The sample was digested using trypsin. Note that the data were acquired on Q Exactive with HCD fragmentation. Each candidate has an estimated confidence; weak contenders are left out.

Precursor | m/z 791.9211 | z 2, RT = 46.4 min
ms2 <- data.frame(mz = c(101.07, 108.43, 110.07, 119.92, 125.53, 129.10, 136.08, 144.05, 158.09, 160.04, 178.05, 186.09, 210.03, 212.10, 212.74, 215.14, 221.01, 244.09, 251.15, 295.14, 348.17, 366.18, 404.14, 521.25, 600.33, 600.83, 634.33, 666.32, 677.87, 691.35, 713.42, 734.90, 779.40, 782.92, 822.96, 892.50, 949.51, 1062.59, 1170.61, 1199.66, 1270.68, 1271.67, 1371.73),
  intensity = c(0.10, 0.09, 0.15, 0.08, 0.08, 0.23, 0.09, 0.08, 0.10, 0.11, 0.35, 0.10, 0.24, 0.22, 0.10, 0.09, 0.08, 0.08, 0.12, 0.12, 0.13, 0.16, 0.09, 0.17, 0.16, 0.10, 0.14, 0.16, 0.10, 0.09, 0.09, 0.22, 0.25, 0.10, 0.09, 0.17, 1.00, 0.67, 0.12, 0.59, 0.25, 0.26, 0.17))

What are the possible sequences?
NPTAHLGLIFSEAGR
Confidence: 0.99

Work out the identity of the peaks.
imm. H 110.07, y1-NH3 158.09, b2 212.10, internal HL 251.15, b3-H2O 295.14, b4-H2O 366.18, b5 521.25, y11^2 600.33, b6 634.33, y6 666.32, y13-NH3^2 677.87, b7 691.35, y14^2 734.90, y7 779.40, p-H2O^2 782.92, y8 892.50, y9 949.51, y10 1062.59, y11 1199.66, y12 1270.68, y12 M+1 1271.67, y13 1371.73

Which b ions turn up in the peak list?
b2, b5, b6 and b7.

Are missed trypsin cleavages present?
No missed sites.

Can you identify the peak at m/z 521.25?
m/z 521.25 is due to b5, that is, the first 5 residues (NPTAH), charge 1+.